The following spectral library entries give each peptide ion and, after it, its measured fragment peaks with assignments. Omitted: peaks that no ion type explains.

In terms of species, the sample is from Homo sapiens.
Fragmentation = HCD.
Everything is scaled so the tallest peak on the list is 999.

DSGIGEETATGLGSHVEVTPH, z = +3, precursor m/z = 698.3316
110.071 689 Imm-H
143.118 418 internal-GI-CO
156.077 679 y1
159.076 109 internal-TG
171.112 107 internal-GI
175.071 102 a2
185.056 327 b2-H2O
187.071 230 internal-GE
203.067 142 b2
235.119 549 y2-H2O
242.077 992 b3-H2O
253.129 999 y2
260.087 571 b3
345.177 415 a4
354.176 183 y3
373.172 116 b4
566.788 183 y11++
582.287 132 y5
617.314 243 y12++
652.834 132 y13++
703.365 132 y14++
767.874 181 y15++
860.908 335 y17++
962.470 249 y9
1132.569 146 y11
Estimated confidence: high

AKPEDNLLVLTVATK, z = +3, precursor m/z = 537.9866
129.103 467 y1-H2O
147.114 99 y1
185.166 165 internal-LV-CO
200.141 111 b2
201.124 78 y4-NH3++
213.162 101 internal-LV
248.162 178 y2
272.162 78 internal-TVA
319.200 280 y3
342.132 100 internal-PED
418.270 206 y4
456.177 151 internal-PEDN
519.318 626 y5
541.266 166 b5
569.261 251 internal-PEDNL
632.402 891 y6
638.278 161 b6-NH3
655.308 271 b6
682.348 96 internal-PEDNLL
713.463 90 y7-H2O
731.472 999 y7
751.368 208 b7-NH3
768.395 714 b7
844.558 219 y8
864.453 90 b8-NH3
881.478 264 b8
980.551 111 b9
Estimated confidence: high

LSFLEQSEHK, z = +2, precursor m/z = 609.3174
120.082 999 Imm-F
129.103 183 y1-H2O
147.114 234 y1
173.129 287 a2
201.124 292 b2
207.114 192 internal-SF-CO
233.166 270 internal-FL-CO
235.109 162 internal-SF
261.162 152 internal-FL
284.173 255 y2
330.184 527 b3-H2O
348.194 229 b3
435.723 158 y7++
500.251 302 y4
509.257 447 y8++
552.773 309 y9++
628.308 201 y5
739.341 261 y6-H2O
757.351 989 y6
870.436 716 y7
1017.503 440 y8
1104.530 289 y9
Estimated confidence: high

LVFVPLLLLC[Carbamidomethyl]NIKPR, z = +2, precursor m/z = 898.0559
120.080 274 Imm-F
183.148 63 internal-PL-CO
185.164 206 a2
211.143 105 internal-PL
213.159 648 b2
219.148 196 internal-VF-CO
247.143 81 internal-VF
272.170 163 y2
324.226 96 internal-PLL
346.209 25 internal-VFV
360.226 702 b3
400.264 69 y3
431.300 98 a4
437.312 58 internal-PLLL
459.295 52 b4
550.394 27 internal-PLLLL
563.839 22 y9++
564.339 23 y9++ isotope
627.391 41 y5
668.907 288 y11++
718.437 55 y12++
787.421 105 y6
791.975 30 y13++
900.503 154 y7
1013.587 143 y8
1126.671 89 y9
1239.759 51 y10
1336.807 999 y11
1435.884 31 y12
1582.934 43 y13
Estimated confidence: high

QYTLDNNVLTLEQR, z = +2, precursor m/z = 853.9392
136.076 326 Imm-Y
175.119 535 y1
264.134 680 a2
274.119 220 b2-H2O
292.129 315 b2
303.178 600 y2
375.167 398 b3-H2O
376.150 367 b3-NH3
432.220 287 y3
545.306 283 y4
646.353 708 y5
759.438 999 y6
844.934 634 precursor-H2O++
858.506 364 y7
972.550 315 y8
1086.591 635 y9
1201.619 854 y10
1314.700 504 y11
1415.750 759 y12
Estimated confidence: high